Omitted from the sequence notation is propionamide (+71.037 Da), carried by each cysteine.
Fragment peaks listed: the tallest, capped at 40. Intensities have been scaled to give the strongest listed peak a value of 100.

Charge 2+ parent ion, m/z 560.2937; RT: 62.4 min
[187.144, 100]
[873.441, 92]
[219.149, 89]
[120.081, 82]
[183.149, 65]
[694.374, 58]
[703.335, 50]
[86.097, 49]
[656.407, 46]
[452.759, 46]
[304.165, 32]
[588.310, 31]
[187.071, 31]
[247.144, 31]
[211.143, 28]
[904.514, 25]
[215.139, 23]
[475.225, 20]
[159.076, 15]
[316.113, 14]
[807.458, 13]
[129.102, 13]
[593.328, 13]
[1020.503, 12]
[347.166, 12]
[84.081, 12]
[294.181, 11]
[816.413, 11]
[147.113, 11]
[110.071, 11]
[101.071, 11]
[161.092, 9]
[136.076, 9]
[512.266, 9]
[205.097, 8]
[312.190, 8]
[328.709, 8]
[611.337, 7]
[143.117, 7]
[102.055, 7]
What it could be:
1) VFGLDIQGRD [0.99]
Mods: none
Calculated monoisotopic mass: 1118.5720 Da
Precursor error: +0.7 ppm
Share of listed intensity explained: 47%
Bonds covered: 7 of 9
Protein's organism: Bos taurus
Precursor neutral mass: 1118.573 Da
Order not shown by the fragments: G8-D10
Peak labels: [(347.166, "y3"), (475.225, "y4"), (588.310, "y5"), (703.335, "y6"), (816.413, "y7"), (873.441, "y8"), (1020.503, "y9"), (247.144, "b2"), (304.165, "b3"), (219.149, "a2"), (205.097, "internal-FG"), (86.097, "imm L/I"), (101.071, "imm Q"), (120.081, "imm F")]

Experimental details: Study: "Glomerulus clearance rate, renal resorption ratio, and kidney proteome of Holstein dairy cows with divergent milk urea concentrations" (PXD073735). The sample comes from Bos taurus. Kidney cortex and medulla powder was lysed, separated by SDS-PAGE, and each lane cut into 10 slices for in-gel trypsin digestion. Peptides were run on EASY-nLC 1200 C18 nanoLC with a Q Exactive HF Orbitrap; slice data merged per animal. The sample: strain: German Holstein; material: kidney cortex and medulla; medium: total mixed ration, 15% crude protein. For digestion, trypsin was used. The instrument was Q Exactive HF.